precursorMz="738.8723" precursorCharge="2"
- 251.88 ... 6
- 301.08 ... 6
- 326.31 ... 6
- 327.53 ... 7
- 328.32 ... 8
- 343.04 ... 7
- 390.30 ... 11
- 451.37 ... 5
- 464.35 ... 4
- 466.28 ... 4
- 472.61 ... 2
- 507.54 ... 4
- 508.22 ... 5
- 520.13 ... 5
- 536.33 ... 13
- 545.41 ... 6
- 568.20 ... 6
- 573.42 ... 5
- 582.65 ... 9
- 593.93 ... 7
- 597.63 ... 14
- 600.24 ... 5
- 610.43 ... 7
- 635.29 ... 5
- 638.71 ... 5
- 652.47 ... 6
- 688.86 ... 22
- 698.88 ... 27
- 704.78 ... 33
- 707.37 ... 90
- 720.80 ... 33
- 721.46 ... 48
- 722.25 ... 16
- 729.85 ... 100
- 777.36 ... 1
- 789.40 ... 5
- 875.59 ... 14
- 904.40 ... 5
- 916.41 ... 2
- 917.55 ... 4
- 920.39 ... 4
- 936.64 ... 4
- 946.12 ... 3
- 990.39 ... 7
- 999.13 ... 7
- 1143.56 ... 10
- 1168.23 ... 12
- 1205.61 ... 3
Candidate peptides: {"M[Oxidation]AHMLVAISVTC[Carbamidomethyl]K": 0.55, "MAHM[Oxidation]LVAISVTC[Carbamidomethyl]K": 0.45}
Protein match: Solute carrier organic anion transporter family member 4C1 (SLCO4C1, Q6ZQN7); Neutral mass: 1475.730 Da
Matched peaks (top candidate):
- 251.88 ... 6 ?
- 301.08 ... 6 ?
- 326.31 ... 6 ?
- 327.53 ... 7 ?
- 328.32 ... 8 ?
- 343.04 ... 7 ?
- 390.30 ... 11 ?
- 451.37 ... 5 ?
- 464.35 ... 4 ?
- 466.28 ... 4 ?
- 472.61 ... 2 ?
- 507.54 ... 4 ?
- 508.22 ... 5 ?
- 520.13 ... 5 ?
- 536.33 ... 13 ?
- 545.41 ... 6 ?
- 568.20 ... 6 ?
- 573.42 ... 5 ?
- 582.65 ... 9 ?
- 593.93 ... 7 y5
- 597.63 ... 14 ?
- 600.24 ... 5 b5
- 610.43 ... 7 ?
- 635.29 ... 5 ?
- 638.71 ... 5 ?
- 652.47 ... 6 ?
- 688.86 ... 22 ?
- 698.88 ... 27 b6
- 704.78 ... 33 ?
- 707.37 ... 90 y6
- 720.80 ... 33 ?
- 721.46 ... 48 ?
- 722.25 ... 16 ?
- 729.85 ... 100 prec-H2O++
- 777.36 ... 1 ?
- 789.40 ... 5 ?
- 875.59 ... 14 ?
- 904.40 ... 5 ?
- 916.41 ... 2 ?
- 917.55 ... 4 ?
- 920.39 ... 4 ?
- 936.64 ... 4 ?
- 946.12 ... 3 ?
- 990.39 ... 7 y9
- 999.13 ... 7 ?
- 1143.56 ... 10 ?
- 1168.23 ... 12 ?
- 1205.61 ... 3 ?

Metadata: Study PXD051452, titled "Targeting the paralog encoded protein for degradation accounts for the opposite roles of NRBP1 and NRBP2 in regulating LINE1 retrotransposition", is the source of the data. Taxon: Homo sapiens. Sample details: strain: MCF-7; material: cells; extract: immunoprecipitate, in-gel trypsin digest. Digestion: trypsin. MS2 resolution: low (0.5 m/z tolerance).